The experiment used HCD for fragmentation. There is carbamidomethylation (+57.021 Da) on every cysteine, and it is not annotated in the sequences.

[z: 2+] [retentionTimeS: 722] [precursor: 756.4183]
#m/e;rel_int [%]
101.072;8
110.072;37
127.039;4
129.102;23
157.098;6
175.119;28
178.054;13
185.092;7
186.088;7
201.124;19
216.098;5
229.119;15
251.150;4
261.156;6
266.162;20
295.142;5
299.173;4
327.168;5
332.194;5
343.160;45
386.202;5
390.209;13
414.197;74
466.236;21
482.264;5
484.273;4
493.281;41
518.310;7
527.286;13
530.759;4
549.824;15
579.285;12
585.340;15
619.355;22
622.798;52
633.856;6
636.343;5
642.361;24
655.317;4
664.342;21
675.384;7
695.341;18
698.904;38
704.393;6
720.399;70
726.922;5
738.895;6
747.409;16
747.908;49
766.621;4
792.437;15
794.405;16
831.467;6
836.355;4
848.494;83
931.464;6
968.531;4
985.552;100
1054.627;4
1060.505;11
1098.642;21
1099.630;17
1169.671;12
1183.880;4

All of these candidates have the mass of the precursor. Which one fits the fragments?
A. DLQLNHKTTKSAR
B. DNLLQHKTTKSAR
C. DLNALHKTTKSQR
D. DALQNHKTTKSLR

The answer is DLNALHKTTKSQR, option C.

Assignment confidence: 0.99
Peak identities: y1 +R (175.119); y3 +SQ (390.209); y4 +K (518.310); y5 +T (619.355); y6 +T (720.399); y7 +K (848.494); y8 +H (985.552); y8²⁺ (493.281); y9 +L (1098.642); y9²⁺ (549.824); y10 +A (1169.671); y10²⁺ (585.340); y11²⁺ +N (642.361); y12²⁺ +L (698.904); b2 +DL (229.119); b3 +N (343.160); b4 +A (414.197); b5 +L (527.286); b6 +H (664.342); b7 +K (792.437); y7-NH3 (831.467); y8-NH3 (968.531); y8-H2O²⁺ (484.273); y11-NH3²⁺ (633.856); a2 (201.124); a4 (386.202); a6 (636.343); parent-H2O²⁺ (747.409); parent-NH3²⁺ (747.908); int(NA) (186.088); int(SQ) (216.098); int(LH) (251.150); int(HK) (266.162); int(LNA) (299.173); imm(Q) (101.072); imm(H) (110.072)